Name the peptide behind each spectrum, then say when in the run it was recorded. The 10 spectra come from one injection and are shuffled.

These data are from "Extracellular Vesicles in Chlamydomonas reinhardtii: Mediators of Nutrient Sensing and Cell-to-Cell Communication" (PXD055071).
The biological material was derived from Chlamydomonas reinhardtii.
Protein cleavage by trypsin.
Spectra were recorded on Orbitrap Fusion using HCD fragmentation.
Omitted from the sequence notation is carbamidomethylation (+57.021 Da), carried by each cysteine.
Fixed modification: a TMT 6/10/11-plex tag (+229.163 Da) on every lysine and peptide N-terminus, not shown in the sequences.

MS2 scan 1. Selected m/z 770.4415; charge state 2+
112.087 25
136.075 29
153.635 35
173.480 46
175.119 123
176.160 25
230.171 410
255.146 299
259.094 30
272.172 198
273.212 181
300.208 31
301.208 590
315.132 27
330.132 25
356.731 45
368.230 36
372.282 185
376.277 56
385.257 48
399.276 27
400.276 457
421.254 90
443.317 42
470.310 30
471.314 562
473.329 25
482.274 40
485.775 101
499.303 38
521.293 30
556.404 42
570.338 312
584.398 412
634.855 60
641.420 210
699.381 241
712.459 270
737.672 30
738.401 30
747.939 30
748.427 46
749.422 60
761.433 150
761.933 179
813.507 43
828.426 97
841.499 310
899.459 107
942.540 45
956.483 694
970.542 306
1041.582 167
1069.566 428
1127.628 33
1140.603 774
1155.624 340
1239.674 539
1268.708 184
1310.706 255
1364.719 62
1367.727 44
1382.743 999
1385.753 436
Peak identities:
y1 +R	175.119
y2 +P	272.172
y3 +L	385.257
y4 +N	499.303
y5 +A	570.338
y6 +E	699.381
y7 +E	828.426
y8 +A	899.459
y9 +G	956.483
y10 +L	1069.566
y11 +A	1140.603
y12 +V	1239.674
b1 +A	301.208
b2 +V	400.276
b3 +A	471.314
b4 +L	584.398
b5 +G	641.420
b6 +A	712.459
b7 +E	841.499
b8 +E	970.542
b9 +A	1041.582
b10 +N	1155.624
b11 +L	1268.708
y2-NH3	255.146
y3-NH3	368.230
y4-NH3	482.274
a1	273.212
a2	372.282
a3	443.317
a4	556.404
a7	813.507
a10	1127.628
p-H2O++	761.433
p-NH3++	761.933
int. EE	259.094
int. EAN	315.132
int. AEE	330.132
immonium R-NH3	112.087
cleaved tag	230.171
Candidates:
1) AVALGAEEANLPR, 99%
Retention time: 20.9 min

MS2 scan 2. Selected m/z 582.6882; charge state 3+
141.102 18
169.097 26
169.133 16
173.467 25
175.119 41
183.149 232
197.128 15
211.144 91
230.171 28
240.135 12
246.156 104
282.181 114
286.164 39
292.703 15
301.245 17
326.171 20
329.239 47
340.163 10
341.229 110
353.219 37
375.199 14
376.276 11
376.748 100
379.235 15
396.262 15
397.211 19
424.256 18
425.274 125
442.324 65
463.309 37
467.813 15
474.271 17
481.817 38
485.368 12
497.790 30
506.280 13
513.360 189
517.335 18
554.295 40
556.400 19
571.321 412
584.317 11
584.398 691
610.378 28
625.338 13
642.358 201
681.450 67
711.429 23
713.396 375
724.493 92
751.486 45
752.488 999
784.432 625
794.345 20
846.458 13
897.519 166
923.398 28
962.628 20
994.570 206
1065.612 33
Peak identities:
y1 +R	175.119
y2 +A	246.156
y3 +E	375.199
y4 +V	474.271
y5 +P	571.321
y5++	286.164
y6 +A	642.358
y7 +A	713.396
y8 +A	784.432
y9 +I	897.519
y10 +P	994.570
y10++	497.790
y11 +A	1065.612
b1 +V	329.239
b2 +L	442.324
b3 +A	513.360
b4 +A	584.398
b5 +P	681.450
b6 +A	752.488
b8 +PI	962.628
y5-NH3	554.295
y6-NH3	625.338
a1	301.245
a3	485.368
a4	556.400
a6	724.493
int. AP-CO	141.102
int. AP	169.097
int. PV-CO	169.133
int. PI-CO	183.149
int. PV	197.128
int. PI	211.144
int. AAP	240.135
int. API	282.181
int. PVE	326.171
int. LAAP	353.219
int. PAPI	379.235
int. APVE	397.211
int. PIAAA	424.256
cleaved tag	230.171
Candidates:
1) VLAAPAPIAAAPVEAR, 99%
Retention time: 25.9 min

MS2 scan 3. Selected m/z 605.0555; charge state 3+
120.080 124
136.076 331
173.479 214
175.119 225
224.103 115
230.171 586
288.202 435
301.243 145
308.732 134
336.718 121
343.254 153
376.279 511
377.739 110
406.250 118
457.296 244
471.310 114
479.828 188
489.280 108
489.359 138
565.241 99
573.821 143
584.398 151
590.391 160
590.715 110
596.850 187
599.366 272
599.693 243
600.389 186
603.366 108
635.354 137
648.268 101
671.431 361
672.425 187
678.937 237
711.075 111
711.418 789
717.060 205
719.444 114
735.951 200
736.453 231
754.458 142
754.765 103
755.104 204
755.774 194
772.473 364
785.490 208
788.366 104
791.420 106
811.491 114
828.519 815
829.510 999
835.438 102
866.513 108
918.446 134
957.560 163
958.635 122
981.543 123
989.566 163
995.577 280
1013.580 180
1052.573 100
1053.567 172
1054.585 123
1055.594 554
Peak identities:
y1 +K	376.279
y4 +PQK	958.635
y4++	479.828
y8++	678.937
y9++ +N	735.951
b1 +L	343.254
b2 +N	457.296
b5 +PLS	754.458
b9++	719.444
y4-NH3++	471.310
b5-H2O	736.453
cleaved tag	230.171
Candidates:
1) LNPLSTPQKK, 95%
Retention time: 19.5 min

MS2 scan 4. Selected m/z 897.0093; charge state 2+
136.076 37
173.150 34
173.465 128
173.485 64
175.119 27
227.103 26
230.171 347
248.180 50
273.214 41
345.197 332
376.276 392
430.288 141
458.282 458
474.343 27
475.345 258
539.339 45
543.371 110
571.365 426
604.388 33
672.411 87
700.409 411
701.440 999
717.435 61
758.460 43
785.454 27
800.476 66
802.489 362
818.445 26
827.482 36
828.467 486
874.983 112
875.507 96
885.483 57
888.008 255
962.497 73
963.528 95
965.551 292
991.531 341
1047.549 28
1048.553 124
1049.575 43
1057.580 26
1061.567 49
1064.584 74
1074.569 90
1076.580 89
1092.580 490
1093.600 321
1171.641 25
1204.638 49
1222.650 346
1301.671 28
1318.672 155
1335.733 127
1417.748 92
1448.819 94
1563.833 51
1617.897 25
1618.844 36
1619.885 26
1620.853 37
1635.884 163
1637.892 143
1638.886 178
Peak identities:
y1 +K	376.276
y2 +V	475.345
y3 +E	604.388
y4 +P	701.440
y5 +T	802.489
y6 +Y	965.551
y8 +EQ	1222.650
y9 +I	1335.733
y10 +L	1448.819
b1 +D	345.197
b2 +L	458.282
b3 +I	571.365
b4 +E	700.409
b5 +Q	828.467
b6 +Y	991.531
b7 +T	1092.580
b9 +PE	1318.672
b10 +V	1417.748
y5-NH3	785.454
y7-NH3	1076.580
y8-H2O	1204.638
b7-H2O	1074.569
a2	430.288
a3	543.371
a4	672.411
a5	800.476
a7	1064.584
p-H2O++	888.008
int. PE	227.103
immonium Y	136.076
cleaved tag	230.171
Candidates:
1) DLIEQYTPEVK, 99%
Retention time: 25.9 min

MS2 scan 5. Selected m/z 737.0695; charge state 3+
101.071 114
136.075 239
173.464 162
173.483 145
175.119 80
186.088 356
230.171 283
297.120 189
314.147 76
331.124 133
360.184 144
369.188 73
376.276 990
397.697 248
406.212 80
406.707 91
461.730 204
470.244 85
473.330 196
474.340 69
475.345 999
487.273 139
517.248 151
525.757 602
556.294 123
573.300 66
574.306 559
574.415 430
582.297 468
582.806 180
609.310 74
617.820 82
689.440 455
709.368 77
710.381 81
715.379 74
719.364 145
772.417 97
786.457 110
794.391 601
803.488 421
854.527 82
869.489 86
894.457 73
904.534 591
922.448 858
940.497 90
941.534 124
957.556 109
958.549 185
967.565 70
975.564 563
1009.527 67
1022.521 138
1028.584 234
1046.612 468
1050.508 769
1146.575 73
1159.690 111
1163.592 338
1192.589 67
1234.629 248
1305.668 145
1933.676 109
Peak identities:
y1 +K	376.276
y2 +V	475.345
y3 +V	574.415
y4 +D	689.440
y5 +N	803.488
y6 +T	904.534
y7 +A	975.564
y8 +A	1046.612
y9 +L	1159.690
b3 +GAE	487.273
b4 +S	574.306
b6 +YG	794.391
b7 +Q	922.448
b8 +Q	1050.508
b9 +L	1163.592
b10 +A	1234.629
b11 +A	1305.668
y5-NH3	786.457
y7-H2O	957.556
y7-NH3	958.549
b4-H2O	556.294
b5-H2O	719.364
b9-NH3	1146.575
a7	894.457
int. GQ	186.088
int. GQQ	314.147
int. TND	331.124
immonium Q	101.071
immonium Y	136.075
cleaved tag	230.171
Candidates:
1) GAESYGQQLAATNDVVK, 99%
Retention time: 21.0 min

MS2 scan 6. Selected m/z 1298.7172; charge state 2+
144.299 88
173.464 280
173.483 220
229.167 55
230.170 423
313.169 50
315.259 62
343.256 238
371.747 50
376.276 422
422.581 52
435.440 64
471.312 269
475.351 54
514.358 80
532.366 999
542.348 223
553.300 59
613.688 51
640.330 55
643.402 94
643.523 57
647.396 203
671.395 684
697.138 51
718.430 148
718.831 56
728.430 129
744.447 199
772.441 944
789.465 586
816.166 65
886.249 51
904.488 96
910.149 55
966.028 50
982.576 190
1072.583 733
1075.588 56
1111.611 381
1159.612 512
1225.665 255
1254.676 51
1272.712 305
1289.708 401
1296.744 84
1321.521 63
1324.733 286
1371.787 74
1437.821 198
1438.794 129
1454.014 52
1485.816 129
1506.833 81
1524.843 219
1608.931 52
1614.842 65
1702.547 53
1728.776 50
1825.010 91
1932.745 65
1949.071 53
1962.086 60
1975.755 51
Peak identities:
y1 +K	376.276
y2 +V	475.351
y3 +G	532.366
y4 +D	647.396
y5 +A	718.430
y6 +A	789.465
y7 +D	904.488
y9 +PA	1072.583
y10 +S	1159.612
y11 +L	1272.712
y12 +V	1371.787
y13 +N	1485.816
y14 +E	1614.842
y16 +PL	1825.010
b1 +L	343.256
b2 +Q	471.312
b3 +A	542.348
b4 +E	671.395
b5 +T	772.441
b7 +PL	982.576
b8 +E	1111.611
b9 +N	1225.665
b10 +V	1324.733
b11 +L	1437.821
b12 +S	1524.843
y11-H2O	1254.676
b12-H2O	1506.833
a1	315.259
a3	514.358
a4	643.402
a5	744.447
a10	1296.744
p-H2O++	1289.708
int. PLENV	553.300
cleaved tag	230.170
Candidates:
1) LQAETPLENVLSPADAADGVK, 99%
Retention time: 32.3 min

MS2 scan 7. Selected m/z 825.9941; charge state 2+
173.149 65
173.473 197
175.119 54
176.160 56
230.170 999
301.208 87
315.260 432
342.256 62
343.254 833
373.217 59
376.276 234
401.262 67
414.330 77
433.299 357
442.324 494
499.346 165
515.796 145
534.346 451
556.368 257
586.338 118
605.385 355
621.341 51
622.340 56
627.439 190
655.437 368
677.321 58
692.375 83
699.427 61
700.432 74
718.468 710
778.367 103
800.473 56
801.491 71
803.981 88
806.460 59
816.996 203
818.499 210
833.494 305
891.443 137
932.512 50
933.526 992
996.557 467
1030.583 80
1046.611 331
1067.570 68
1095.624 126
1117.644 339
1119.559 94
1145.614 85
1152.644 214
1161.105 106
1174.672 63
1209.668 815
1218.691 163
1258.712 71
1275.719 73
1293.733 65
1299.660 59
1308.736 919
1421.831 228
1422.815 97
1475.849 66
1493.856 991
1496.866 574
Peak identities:
y1 +K	376.276
y2 +G	433.299
y3 +T	534.346
y4 +A	605.385
y5 +L	718.468
y6 +D	833.494
y7 +Y	996.557
y8 +V	1095.624
y9 +G	1152.644
y10 +G	1209.668
y11 +V	1308.736
b1 +I	343.254
b2 +V	442.324
b3 +G	499.346
b4 +G	556.368
b5 +V	655.437
b6 +Y	818.499
b7 +D	933.526
b8 +L	1046.611
b9 +A	1117.644
b10 +T	1218.691
b11 +G	1275.719
a1	315.260
a2	414.330
a5	627.439
p-H2O++	816.996
cleaved tag	230.170
Candidates:
1) IVGGVYDLATGK, 99%
Retention time: 29.5 min

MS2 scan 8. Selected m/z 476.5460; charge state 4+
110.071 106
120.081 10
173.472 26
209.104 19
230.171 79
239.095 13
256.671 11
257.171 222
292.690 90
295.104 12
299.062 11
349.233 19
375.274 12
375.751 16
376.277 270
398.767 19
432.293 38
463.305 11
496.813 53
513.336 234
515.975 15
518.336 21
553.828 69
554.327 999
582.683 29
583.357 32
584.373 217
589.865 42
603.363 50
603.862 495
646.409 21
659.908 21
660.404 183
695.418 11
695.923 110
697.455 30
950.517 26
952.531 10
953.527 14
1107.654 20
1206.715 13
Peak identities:
y1 +K	376.277
y2 +H	513.336
y2++	257.171
y3 +A	584.373
y3++	292.690
y4 +I	697.455
y4++	349.233
y5++ +V	398.767
b2++ +KY	375.751
b3++ +L	432.293
b4++ +E	496.813
b5 +D	1107.654
b5++	554.327
b6 +V	1206.715
b6++	603.862
b7++ +I	660.404
b8++ +A	695.923
int. AH	209.104
immonium H	110.071
cleaved tag	230.171
Candidates:
1) KYLEDVIAHK, 99%
Retention time: 23.7 min

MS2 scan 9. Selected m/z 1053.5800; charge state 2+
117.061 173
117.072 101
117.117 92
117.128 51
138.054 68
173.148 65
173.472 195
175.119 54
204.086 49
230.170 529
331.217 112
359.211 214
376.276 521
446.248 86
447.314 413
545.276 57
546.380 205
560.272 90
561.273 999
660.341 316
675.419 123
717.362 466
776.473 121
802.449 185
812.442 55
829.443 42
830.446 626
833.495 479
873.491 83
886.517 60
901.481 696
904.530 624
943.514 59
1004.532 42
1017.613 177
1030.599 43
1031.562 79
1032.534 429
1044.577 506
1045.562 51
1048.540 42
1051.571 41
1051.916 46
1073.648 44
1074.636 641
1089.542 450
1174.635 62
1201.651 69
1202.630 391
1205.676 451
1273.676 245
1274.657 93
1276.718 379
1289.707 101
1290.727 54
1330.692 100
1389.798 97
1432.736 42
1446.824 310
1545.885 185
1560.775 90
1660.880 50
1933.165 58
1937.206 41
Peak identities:
y1 +K	376.276
y2 +A	447.314
y3 +V	546.380
y4 +E	675.419
y5 +T	776.473
y6 +G	833.495
y7 +A	904.530
y8 +I	1017.613
y9 +G	1074.636
y10 +M	1205.676
y11 +A	1276.718
y12 +L	1389.798
y13 +G	1446.824
y14 +V	1545.885
b1 +E	359.211
b2 +S	446.248
b3 +D	561.273
b4 +V	660.341
b5 +G	717.362
b6 +L	830.446
b7 +A	901.481
b8 +M	1032.534
b9 +G	1089.542
b10 +I	1202.630
b11 +A	1273.676
b12 +G	1330.692
b14 +TE	1560.775
y7-H2O	886.517
b6-H2O	812.442
a1	331.217
a6	802.449
a7	873.491
a8	1004.532
a10	1174.635
p-H2O++	1044.577
cleaved tag	230.170
Candidates:
1) ESDVGLAMGIAGTEVAK, 99%
Retention time: 29.0 min

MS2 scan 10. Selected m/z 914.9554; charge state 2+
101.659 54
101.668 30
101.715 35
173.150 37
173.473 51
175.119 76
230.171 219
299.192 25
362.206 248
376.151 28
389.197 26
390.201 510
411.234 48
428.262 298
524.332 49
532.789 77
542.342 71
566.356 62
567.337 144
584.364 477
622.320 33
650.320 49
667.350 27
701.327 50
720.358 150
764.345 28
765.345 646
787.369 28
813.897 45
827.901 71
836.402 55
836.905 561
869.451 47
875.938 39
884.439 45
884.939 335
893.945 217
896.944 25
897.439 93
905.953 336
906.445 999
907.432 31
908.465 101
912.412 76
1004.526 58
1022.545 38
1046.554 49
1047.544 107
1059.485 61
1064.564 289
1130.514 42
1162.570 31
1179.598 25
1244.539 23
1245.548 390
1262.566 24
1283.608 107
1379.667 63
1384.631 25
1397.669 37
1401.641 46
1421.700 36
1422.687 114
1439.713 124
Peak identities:
y1 +R	175.119
y4 +PGV	428.262
y5 +R	584.364
y9	1064.564
y9++	532.789
y10 +D	1179.598
y12 +PY	1439.713
y12++	720.358
b1 +C	390.201
b3 +PY	650.320
b4 +D	765.345
b5 +F	912.412
b6 +F	1059.485
b7 +A	1130.514
b8 +D	1245.548
b9 +R	1401.641
b9++	701.327
b12++ +PGV	827.901
y4-NH3	411.234
y5-NH3	567.337
y9-H2O	1046.554
y9-NH3	1047.544
y10-NH3	1162.570
y12-H2O	1421.700
y12-NH3	1422.687
b9-NH3	1384.631
a1	362.206
a3	622.320
p-H2O++	905.953
p-NH3++	906.445
int. PYD	376.151
cleaved tag	230.171
Candidates:
1) CPYDFFADRPGVR, 99%
Retention time: 23.9 min